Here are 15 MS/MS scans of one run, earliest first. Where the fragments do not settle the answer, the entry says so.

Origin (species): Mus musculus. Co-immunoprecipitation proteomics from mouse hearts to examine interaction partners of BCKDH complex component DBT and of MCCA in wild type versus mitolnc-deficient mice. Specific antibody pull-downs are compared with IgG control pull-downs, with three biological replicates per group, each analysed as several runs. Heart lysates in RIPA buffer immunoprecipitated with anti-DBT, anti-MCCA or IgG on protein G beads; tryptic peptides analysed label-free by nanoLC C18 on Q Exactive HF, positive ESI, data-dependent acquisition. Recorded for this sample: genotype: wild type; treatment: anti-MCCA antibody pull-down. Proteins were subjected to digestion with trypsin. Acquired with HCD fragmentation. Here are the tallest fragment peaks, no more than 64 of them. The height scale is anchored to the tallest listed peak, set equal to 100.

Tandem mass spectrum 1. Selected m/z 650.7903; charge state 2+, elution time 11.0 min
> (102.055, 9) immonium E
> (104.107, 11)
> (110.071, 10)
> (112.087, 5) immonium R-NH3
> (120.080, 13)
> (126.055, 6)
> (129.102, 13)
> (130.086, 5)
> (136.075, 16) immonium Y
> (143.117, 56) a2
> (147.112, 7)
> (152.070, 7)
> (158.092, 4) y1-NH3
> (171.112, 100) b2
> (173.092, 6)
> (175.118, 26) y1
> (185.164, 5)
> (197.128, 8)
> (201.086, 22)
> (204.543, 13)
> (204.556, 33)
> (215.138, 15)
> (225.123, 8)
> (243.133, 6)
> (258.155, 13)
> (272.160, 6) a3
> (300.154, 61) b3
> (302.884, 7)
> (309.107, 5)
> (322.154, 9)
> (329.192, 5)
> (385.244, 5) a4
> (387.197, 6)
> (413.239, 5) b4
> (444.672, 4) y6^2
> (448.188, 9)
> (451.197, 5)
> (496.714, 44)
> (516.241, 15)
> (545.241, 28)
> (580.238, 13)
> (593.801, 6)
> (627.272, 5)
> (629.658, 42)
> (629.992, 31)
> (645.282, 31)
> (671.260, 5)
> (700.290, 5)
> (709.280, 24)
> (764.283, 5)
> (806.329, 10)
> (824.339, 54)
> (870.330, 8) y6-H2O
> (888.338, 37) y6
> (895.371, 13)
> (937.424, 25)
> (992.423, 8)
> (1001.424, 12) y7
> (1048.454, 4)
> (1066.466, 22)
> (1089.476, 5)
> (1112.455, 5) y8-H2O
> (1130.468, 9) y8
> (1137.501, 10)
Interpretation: VAELYEEEM[Dioxidation]R 35%
Observed mass: 1299.566 Da

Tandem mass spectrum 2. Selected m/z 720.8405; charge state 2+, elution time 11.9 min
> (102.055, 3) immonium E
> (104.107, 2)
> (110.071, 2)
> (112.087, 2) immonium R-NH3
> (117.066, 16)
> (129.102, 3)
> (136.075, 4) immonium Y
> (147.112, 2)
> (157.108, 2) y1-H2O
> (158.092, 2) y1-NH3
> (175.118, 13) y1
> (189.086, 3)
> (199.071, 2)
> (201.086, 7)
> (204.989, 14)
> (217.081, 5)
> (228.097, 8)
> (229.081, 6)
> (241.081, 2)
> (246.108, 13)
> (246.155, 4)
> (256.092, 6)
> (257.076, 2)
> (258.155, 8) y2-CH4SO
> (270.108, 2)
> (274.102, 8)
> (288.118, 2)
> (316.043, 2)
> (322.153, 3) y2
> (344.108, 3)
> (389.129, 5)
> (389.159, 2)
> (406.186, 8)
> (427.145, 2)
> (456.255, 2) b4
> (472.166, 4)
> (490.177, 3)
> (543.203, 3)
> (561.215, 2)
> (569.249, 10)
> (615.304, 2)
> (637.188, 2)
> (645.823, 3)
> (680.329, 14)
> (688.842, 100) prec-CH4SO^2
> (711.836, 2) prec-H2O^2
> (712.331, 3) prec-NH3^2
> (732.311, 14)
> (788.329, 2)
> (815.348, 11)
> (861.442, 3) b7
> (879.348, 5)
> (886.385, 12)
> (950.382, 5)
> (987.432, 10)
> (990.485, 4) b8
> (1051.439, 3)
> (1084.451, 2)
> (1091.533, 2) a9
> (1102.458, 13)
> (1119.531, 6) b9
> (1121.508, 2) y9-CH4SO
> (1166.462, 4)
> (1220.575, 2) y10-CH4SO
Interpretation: RVAELYEEEM[Oxidation]R 75%
Observed mass: 1439.666 Da

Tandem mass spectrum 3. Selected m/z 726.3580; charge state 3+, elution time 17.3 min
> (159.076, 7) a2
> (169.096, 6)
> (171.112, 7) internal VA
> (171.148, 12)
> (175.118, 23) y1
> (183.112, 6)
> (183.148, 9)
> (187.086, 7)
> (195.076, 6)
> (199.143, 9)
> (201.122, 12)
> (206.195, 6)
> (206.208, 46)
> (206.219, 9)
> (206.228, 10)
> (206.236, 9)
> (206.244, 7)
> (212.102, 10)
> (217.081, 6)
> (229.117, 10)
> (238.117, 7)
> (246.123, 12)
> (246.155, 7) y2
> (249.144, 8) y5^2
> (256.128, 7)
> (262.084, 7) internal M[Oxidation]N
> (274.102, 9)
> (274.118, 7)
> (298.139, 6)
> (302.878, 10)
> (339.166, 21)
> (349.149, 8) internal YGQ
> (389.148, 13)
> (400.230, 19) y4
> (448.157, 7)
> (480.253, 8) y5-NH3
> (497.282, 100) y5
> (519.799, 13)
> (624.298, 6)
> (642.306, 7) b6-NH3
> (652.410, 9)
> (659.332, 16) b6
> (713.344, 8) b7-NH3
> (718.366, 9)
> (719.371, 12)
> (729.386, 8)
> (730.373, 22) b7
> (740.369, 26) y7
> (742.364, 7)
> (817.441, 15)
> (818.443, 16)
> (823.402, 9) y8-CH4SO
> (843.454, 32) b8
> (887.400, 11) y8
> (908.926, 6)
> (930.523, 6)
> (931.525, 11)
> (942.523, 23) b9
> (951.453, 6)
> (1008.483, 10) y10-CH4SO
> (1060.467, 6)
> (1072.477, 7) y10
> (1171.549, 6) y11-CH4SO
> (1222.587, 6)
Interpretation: DATSK[Carbamidomethyl]VALVYGQM[Oxidation]NEPPGAR 70%
Observed mass: 2176.052 Da

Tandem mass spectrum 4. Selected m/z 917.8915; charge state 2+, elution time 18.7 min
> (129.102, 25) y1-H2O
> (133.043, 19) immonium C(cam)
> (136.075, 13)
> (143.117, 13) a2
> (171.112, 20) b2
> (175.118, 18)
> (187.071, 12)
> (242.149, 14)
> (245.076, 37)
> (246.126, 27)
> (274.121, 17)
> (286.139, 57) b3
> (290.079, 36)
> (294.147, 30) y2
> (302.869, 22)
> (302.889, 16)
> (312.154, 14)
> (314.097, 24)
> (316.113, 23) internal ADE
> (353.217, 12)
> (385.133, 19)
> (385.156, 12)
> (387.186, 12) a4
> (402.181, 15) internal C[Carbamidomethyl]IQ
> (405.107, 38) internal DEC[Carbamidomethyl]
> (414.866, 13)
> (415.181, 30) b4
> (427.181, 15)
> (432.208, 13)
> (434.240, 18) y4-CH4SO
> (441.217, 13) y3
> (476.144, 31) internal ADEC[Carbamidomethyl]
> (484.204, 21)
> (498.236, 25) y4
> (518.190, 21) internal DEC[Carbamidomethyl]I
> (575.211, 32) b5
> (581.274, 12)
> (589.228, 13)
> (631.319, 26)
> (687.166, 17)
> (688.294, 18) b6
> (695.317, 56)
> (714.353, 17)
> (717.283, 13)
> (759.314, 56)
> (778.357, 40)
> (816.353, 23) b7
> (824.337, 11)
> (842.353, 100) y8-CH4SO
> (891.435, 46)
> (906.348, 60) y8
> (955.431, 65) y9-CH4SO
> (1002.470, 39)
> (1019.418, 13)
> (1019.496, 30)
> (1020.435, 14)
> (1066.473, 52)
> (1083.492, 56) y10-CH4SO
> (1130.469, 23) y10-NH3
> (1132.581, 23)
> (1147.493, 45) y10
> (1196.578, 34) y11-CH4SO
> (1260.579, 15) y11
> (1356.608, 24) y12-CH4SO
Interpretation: VADEC[Carbamidomethyl]IQIM[Dioxidation]GGMGFM[Oxidation]K 50%; else VADEC[Carbamidomethyl]IQIMGGM[Dioxidation]GFM[Oxidation]K 35%
Too few site-determining ions to place the modification firmly.
Organism: Mus musculus; Observed mass: 1833.768 Da

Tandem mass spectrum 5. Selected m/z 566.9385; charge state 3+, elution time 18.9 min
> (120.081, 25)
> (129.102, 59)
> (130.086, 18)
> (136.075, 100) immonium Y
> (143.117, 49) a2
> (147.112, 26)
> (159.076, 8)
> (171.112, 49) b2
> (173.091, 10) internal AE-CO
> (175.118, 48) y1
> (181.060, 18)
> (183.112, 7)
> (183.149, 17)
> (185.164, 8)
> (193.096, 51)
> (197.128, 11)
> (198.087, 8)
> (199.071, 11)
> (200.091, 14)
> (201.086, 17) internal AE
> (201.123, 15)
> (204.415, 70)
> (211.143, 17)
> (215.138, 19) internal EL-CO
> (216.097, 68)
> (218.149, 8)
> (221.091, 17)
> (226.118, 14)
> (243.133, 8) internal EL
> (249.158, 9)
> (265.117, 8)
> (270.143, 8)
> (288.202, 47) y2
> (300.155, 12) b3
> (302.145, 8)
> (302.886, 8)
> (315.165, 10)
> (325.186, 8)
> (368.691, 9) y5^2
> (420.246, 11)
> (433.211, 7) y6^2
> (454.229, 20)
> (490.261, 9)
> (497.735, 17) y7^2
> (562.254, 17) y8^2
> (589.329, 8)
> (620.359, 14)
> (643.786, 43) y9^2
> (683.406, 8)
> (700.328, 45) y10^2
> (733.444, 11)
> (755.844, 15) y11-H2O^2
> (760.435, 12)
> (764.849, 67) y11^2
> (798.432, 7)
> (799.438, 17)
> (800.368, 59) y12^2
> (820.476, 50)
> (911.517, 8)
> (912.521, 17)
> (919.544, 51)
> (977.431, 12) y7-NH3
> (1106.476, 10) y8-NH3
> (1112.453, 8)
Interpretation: VAELYEEEM[Dioxidation]RELR 85%
Calculated monoisotopic mass: 1697.7931 Da; Precursor error: +0.4 ppm; Bond coverage: 10 of 12; Organism: Mus musculus; Observed mass: 1697.794 Da

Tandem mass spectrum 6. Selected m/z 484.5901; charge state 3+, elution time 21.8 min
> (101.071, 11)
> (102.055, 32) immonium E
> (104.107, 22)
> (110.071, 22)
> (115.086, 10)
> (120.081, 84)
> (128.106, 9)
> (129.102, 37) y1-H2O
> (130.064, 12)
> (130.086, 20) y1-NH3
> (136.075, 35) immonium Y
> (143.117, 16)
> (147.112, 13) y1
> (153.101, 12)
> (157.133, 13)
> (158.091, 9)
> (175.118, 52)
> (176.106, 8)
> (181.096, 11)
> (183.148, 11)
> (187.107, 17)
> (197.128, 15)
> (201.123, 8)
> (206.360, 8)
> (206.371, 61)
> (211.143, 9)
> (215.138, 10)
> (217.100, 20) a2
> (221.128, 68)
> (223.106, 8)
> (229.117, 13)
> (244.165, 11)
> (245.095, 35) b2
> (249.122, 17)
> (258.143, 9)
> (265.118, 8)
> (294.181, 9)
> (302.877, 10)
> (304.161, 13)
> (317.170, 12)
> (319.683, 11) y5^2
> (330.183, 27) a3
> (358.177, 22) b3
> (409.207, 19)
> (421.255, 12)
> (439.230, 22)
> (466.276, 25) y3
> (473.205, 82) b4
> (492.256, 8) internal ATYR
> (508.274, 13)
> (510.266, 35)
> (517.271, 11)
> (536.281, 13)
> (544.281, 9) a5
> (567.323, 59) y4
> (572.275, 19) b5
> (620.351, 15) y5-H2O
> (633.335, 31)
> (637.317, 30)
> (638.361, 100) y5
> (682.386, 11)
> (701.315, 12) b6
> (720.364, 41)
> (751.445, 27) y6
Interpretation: [Acetyl]-MALDVEIATYRK 90%
Calculated monoisotopic mass: 1450.7490 Da; Precursor error: -0.4 ppm; Bond coverage: 9 of 11; Organism: Mus musculus; Observed mass: 1450.748 Da

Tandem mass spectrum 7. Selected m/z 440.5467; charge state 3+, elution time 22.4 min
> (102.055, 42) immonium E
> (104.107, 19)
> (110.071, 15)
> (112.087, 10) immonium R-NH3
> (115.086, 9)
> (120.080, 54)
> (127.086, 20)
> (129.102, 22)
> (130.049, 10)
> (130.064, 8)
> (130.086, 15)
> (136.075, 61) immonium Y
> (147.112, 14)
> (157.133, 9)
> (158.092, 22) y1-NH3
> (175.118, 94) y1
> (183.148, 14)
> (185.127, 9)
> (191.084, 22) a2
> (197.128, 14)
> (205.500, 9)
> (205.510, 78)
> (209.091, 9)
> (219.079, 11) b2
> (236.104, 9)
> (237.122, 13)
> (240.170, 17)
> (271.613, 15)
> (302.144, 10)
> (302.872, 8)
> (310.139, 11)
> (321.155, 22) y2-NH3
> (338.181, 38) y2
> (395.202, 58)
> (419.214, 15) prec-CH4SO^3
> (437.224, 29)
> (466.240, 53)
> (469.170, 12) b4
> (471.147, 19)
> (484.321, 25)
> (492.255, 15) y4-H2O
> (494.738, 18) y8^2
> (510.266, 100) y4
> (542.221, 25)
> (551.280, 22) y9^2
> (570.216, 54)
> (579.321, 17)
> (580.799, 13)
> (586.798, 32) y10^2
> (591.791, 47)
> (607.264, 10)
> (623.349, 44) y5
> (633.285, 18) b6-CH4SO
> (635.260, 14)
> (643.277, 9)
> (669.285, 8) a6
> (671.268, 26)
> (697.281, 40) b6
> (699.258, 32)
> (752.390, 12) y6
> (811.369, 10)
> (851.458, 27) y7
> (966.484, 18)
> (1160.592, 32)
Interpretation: M[Oxidation]ALDVEIATYR plus a sodium ion in place of a proton (+21.982 Da), site not determined 90%
Organism: Mus musculus; Observed mass: 1318.618 Da

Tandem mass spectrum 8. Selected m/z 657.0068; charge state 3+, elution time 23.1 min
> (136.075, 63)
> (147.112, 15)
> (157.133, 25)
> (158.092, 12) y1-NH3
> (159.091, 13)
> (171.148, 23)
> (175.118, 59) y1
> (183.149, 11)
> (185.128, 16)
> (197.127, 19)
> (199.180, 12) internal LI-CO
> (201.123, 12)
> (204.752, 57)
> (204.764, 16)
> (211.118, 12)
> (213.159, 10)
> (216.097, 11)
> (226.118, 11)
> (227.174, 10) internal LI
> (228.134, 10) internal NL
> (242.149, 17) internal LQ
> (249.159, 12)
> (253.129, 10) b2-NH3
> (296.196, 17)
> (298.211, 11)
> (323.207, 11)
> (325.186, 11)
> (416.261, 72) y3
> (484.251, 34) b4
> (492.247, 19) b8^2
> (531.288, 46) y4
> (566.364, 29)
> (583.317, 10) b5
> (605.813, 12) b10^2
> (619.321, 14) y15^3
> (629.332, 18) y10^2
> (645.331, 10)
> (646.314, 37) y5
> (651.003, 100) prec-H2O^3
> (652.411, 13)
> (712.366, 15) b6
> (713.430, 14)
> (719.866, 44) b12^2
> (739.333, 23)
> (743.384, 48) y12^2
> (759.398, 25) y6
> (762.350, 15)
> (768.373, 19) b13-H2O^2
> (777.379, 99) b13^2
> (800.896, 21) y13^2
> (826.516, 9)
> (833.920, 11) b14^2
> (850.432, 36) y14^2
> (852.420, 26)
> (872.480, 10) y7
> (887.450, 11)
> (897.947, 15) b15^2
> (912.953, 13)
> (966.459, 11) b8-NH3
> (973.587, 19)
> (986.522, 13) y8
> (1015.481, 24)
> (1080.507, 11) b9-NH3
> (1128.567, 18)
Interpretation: [Acetyl]-ARVDVERDNLIDDLQR 75%
Observed mass: 1967.999 Da

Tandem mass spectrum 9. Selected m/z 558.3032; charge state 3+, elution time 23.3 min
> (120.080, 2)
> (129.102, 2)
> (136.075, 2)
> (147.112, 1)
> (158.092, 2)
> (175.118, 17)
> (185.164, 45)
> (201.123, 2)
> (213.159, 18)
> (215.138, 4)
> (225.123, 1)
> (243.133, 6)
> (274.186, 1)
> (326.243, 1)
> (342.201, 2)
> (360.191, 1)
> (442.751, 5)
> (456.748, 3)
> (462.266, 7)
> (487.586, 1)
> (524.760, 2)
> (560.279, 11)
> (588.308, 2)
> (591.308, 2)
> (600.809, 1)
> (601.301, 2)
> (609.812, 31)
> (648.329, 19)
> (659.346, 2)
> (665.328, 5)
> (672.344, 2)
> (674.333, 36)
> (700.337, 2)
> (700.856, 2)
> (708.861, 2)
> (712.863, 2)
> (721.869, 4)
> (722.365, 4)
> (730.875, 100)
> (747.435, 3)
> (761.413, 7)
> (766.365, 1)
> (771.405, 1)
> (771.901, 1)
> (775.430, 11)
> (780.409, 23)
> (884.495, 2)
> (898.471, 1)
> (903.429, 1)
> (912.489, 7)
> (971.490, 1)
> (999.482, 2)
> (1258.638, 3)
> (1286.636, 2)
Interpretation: none found
Observed mass: 1671.888 Da

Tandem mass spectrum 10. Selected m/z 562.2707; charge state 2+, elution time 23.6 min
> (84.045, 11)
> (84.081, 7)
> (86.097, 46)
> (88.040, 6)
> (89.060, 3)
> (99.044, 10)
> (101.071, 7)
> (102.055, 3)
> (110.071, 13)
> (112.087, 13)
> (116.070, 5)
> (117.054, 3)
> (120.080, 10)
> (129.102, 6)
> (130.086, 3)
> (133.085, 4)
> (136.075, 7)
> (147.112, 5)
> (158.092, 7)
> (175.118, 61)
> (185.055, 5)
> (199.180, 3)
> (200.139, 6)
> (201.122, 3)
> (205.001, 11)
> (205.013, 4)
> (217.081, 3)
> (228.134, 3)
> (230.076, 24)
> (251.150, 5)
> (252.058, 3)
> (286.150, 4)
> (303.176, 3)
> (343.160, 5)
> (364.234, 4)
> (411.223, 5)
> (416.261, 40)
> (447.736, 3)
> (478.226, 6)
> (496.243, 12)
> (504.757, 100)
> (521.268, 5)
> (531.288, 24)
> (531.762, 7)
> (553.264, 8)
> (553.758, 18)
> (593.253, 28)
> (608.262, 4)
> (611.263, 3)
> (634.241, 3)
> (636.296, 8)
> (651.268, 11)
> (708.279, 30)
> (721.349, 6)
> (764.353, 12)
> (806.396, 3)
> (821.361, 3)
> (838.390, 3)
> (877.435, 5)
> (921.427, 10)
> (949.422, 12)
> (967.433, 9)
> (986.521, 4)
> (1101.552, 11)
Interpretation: unidentified
Observed mass: 1122.527 Da

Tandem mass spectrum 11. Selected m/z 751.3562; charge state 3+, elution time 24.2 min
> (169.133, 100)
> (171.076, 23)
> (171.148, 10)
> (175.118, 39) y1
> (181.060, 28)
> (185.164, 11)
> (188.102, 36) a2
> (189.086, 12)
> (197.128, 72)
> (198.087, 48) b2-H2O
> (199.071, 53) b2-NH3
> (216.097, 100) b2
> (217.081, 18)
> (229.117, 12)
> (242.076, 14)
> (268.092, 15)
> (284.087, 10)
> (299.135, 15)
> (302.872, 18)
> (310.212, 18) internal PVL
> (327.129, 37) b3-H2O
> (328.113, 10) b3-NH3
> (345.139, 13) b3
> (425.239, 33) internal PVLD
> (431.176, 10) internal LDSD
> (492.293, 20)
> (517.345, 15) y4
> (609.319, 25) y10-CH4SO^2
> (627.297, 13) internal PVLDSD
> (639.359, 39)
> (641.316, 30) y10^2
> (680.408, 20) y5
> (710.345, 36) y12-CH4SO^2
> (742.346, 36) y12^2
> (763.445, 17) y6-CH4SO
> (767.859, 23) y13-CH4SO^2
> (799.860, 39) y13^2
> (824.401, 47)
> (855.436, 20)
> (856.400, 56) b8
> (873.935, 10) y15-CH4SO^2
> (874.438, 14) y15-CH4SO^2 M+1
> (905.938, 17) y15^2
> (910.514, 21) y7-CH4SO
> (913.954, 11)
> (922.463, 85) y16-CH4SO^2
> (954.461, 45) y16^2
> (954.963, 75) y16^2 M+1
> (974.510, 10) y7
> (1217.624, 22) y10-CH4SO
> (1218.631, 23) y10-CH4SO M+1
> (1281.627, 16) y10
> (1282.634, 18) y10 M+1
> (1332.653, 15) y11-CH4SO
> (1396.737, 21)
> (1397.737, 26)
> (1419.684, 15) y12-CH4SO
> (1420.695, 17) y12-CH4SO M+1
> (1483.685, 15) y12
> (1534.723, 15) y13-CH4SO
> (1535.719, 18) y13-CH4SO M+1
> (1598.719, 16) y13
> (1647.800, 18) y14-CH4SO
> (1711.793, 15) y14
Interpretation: NTEPVLDSDGSYFM[Oxidation]YSK[Methyl]LR 85%
Calculated monoisotopic mass: 2251.0467 Da; Precursor error: +0.0 ppm; Bond coverage: 12 of 18; Observed mass: 2251.047 Da

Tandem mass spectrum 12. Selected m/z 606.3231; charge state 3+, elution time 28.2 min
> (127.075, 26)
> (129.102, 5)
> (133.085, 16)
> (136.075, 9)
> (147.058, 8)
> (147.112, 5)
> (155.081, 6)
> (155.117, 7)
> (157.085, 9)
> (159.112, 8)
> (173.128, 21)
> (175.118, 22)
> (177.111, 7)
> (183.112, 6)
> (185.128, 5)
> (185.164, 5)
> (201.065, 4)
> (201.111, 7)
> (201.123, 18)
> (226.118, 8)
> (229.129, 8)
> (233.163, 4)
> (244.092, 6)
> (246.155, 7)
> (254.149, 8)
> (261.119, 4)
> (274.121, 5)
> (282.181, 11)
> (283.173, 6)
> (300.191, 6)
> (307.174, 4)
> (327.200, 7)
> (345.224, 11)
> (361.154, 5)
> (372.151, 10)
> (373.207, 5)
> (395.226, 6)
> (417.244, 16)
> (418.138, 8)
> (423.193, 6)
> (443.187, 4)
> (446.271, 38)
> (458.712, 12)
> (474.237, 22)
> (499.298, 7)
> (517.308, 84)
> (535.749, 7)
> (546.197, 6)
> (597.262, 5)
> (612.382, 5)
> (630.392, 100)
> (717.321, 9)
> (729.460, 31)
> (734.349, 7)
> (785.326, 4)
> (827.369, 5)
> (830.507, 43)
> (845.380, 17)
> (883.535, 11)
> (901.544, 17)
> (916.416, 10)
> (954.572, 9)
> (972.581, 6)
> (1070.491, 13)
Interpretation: not identified
Observed mass: 1815.947 Da

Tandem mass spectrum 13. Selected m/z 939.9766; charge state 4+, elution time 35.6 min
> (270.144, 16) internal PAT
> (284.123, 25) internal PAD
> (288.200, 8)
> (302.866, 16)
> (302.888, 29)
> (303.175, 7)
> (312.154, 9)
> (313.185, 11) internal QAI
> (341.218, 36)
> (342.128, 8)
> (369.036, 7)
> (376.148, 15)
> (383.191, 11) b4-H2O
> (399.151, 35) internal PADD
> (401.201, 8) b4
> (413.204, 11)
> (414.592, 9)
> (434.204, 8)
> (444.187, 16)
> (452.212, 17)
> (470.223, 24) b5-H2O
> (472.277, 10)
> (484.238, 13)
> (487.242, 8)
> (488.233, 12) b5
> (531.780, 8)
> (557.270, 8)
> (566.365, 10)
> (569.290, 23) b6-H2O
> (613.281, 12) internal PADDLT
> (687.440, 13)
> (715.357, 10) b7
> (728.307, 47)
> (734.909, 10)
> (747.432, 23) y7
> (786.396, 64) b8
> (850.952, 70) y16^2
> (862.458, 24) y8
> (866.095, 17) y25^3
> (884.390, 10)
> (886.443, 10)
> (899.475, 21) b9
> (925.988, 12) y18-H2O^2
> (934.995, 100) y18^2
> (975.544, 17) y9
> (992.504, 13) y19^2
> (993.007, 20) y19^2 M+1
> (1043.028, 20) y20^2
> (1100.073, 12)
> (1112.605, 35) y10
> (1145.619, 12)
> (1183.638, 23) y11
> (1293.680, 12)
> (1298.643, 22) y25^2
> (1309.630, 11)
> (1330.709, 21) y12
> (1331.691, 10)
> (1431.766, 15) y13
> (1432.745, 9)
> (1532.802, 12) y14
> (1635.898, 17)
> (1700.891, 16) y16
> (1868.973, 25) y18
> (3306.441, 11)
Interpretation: [Acetyl]-GSITSVQAIYVPADDLTDPAPATTFAHLDATTVLSR 85%
Calculated monoisotopic mass: 3755.8894 Da; Precursor error: -3.2 ppm; Bond coverage: 18 of 35; Organism: Mus musculus; Observed mass: 3755.877 Da

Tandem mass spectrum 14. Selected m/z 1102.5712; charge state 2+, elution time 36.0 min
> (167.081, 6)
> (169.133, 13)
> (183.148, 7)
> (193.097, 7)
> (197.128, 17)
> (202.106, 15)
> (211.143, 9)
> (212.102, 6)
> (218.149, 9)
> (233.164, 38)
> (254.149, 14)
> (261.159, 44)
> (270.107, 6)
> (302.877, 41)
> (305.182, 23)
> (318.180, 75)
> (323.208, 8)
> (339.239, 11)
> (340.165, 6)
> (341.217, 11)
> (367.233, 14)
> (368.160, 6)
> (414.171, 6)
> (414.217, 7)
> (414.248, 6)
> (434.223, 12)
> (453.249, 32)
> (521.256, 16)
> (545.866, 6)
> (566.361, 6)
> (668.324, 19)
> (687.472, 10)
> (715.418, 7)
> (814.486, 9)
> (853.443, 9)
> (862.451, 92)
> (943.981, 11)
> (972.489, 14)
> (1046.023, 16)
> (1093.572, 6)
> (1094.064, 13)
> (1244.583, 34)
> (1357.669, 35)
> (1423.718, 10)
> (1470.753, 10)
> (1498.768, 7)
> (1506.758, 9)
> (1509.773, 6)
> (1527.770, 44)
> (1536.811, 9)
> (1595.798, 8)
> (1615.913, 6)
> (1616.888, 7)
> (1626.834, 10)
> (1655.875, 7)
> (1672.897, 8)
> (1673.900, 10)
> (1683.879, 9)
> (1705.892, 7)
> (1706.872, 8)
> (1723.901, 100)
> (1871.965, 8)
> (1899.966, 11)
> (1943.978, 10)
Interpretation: no peptide assigned
Observed mass: 2203.128 Da

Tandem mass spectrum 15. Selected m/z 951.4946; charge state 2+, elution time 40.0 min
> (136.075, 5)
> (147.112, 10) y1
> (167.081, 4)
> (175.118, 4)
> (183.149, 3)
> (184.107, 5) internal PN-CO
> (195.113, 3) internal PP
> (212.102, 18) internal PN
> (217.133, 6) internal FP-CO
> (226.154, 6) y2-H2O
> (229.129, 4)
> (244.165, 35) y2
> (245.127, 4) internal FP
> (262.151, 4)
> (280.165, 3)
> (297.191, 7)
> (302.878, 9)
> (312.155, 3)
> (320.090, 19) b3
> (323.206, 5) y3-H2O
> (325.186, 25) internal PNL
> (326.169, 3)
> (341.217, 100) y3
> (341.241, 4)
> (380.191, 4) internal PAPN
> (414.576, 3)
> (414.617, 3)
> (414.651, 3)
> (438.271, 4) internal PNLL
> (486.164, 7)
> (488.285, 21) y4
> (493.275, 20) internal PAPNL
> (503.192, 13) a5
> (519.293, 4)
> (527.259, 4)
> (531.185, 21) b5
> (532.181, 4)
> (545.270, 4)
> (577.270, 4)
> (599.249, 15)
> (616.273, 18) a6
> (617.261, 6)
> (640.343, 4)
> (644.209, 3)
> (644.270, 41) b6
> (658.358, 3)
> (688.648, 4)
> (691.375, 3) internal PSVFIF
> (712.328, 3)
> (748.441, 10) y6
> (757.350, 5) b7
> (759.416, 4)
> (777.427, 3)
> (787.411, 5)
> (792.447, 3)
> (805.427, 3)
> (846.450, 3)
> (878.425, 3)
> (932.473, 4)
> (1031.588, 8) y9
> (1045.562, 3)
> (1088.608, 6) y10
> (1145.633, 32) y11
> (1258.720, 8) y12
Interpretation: C[Trioxidation]PAPNLLGGPSVFIFPPK 85%
Calculated monoisotopic mass: 1900.9757 Da; Precursor error: -0.6 ppm; Bond coverage: 11 of 17; Observed mass: 1900.975 Da